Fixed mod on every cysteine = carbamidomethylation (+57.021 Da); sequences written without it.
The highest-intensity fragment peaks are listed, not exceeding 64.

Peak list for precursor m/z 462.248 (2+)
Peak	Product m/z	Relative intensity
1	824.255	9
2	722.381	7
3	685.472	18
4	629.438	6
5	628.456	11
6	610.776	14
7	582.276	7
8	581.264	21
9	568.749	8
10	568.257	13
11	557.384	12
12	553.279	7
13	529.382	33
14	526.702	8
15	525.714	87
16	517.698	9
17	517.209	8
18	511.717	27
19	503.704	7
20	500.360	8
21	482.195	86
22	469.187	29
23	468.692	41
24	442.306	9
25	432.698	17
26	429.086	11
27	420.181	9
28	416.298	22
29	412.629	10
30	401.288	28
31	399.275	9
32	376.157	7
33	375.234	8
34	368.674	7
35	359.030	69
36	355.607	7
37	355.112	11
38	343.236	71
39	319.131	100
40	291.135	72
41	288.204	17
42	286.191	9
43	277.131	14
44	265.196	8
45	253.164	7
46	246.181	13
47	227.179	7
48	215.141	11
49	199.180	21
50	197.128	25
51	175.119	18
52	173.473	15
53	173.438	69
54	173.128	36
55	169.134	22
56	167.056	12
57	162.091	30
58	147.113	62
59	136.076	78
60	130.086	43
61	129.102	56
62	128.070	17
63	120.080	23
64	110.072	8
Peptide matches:
  (+26)-YEYVPVK	fairly confident
Mods: an acetaldehyde adduct on the N-terminus | Theoretical neutral mass: 922.4800 Da | Matched intensity: 41% | Bond coverage: 5 of 6 | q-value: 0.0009 | Protein's organism: Fusobacterium nucleatum | Precursor neutral mass: 922.481 Da
Marked peaks:
129.102 y1-H2O
130.086 y1-NH3
136.076 immonium Y
147.113 y1
162.091 a1
246.181 y2
291.135 a2
319.131 b2
343.236 y3
442.306 y4
482.195 b3
581.264 b4

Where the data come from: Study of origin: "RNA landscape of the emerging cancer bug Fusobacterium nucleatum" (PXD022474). Sample species: Fusobacterium nucleatum subsp. nucleatum ATCC 23726. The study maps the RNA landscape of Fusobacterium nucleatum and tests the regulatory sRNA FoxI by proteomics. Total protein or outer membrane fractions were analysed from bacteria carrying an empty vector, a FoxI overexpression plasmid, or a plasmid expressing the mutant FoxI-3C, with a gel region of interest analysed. The digesting enzyme was trypsin. Data were collected with HCD fragmentation on Orbitrap Fusion.